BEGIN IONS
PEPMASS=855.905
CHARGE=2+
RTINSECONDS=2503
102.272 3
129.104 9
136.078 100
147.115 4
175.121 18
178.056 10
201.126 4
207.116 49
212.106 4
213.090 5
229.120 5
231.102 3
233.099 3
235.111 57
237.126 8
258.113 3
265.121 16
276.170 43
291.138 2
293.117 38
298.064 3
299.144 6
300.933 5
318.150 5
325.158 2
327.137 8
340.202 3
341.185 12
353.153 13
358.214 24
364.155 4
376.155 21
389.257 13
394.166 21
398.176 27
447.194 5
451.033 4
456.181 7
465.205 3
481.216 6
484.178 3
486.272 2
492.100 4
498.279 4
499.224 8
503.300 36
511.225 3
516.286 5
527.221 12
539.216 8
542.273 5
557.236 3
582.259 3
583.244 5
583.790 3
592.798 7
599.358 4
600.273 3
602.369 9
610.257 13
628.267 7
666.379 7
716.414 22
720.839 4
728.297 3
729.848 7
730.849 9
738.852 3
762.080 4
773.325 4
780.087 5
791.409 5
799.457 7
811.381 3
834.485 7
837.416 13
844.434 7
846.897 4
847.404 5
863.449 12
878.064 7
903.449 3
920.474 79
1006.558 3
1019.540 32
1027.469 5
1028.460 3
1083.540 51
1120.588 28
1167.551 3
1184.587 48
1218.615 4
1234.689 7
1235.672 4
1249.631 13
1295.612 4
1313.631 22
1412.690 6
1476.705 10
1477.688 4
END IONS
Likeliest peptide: AYYETYGM[+15.9949]NVNITR
How sure: high
Modifications: oxidation on M8; Theoretical neutral mass: 1709.7719 Da; Source protein: dTDP-glucose 4,6-dehydratase (rfbB, A0A4R9CNZ2); Protein's organism: Carnobacterium divergens; Neutral mass: 1709.795 Da
Fragment assignments: imm(Y) at 136.078, y8 at 920.474, b2 at 235.111, y9 at 1083.540, a2 at 207.116, y10 at 1184.587, y2 at 276.170, int YE at 293.117, y4 at 503.300, y9-CH4SO at 1019.540, y10-CH4SO at 1120.588, b3 at 398.176, y11 at 1313.631, y6 at 716.414, int YET-H2O at 376.155, int YET at 394.166, y1 at 175.121, int TY at 265.121, b5-H2O at 610.257, y11-CH4SO at 1249.631, y3 at 389.257, b4 at 527.221, y7 at 863.449, y12 at 1476.705, y5 at 602.369, int YY at 327.137, a4 at 499.224, int TY-CO at 237.126, b5 at 628.267, y12-H2O²⁺ at 729.848, y10²⁺ at 592.798, int YYE at 456.181, y7-CH4SO at 799.457, int YY-CO at 299.144, y12-CH4SO at 1412.690, int ET-H2O at 213.090, precursor-H2O²⁺ M+1 at 847.404, y9²⁺ at 542.273, b6-H2O at 773.325, y11-H2O at 1295.612, precursor-H2O²⁺ at 846.897, y10-H2O²⁺ at 583.790, y8-NH3 at 903.449, a5 at 600.273, y13-H2O²⁺ at 811.381, y10-NH3 at 1167.551, int YYET at 557.236, int ET at 231.102, y12²⁺ at 738.852, y4-NH3 at 486.272

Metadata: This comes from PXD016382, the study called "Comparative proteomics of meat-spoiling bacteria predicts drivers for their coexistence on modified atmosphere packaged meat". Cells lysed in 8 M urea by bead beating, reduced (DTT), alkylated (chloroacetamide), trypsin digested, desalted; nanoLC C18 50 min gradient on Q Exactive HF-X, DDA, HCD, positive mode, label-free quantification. Conditions of this sample: material: bacterial cells; medium: meat simulation medium; time: exponential growth phase. Digestion was done with trypsin. Fragmentation was carried out by HCD, with Q Exactive HF-X as the instrument.